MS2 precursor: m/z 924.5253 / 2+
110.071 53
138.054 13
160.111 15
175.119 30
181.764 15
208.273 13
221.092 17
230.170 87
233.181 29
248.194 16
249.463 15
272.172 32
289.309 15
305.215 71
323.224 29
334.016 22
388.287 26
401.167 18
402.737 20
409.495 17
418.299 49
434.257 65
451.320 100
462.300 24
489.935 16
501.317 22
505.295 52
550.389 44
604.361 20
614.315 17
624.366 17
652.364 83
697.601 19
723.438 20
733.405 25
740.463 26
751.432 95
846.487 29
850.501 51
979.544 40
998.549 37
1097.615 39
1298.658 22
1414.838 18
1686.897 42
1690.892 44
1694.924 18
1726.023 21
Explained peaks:
451.320  y1
550.389  y2
740.463  y3
998.549  y5
1097.615  y6
434.257  b1
505.295  b2
652.364  b3
751.432  b4
850.501  b5
979.544  b6
1298.658  b8
723.438  y3-NH3
624.366  a3
305.215  tag ion
Plausible peptides: {"[TMTpro]-EAFVVEEW[Trp->Kynurenin]VK[TMTpro]": "90%"}
Calculated monoisotopic mass: 1847.0326 Da
Precursor error: +1.9 ppm
Intensity explained: 47%
Bond coverage: 9 of 9
From protein: Coatomer subunit beta' (Copb2, O55029)
Location: 803-812
Species: Mus musculus
Observed mass: 1847.036 Da
Order taken from the database: none

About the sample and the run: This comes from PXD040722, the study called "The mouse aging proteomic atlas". The sample under study is from Mus musculus. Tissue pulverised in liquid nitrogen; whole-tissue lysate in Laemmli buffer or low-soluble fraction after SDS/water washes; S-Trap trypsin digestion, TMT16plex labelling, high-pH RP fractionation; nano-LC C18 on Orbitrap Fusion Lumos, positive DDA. Conditions of this sample: strain: C57BL/6J; genotype: wild type; mixed in run: ages 6, 15, 24 and 30 months. The digesting enzyme was trypsin. Run on Orbitrap Fusion Lumos.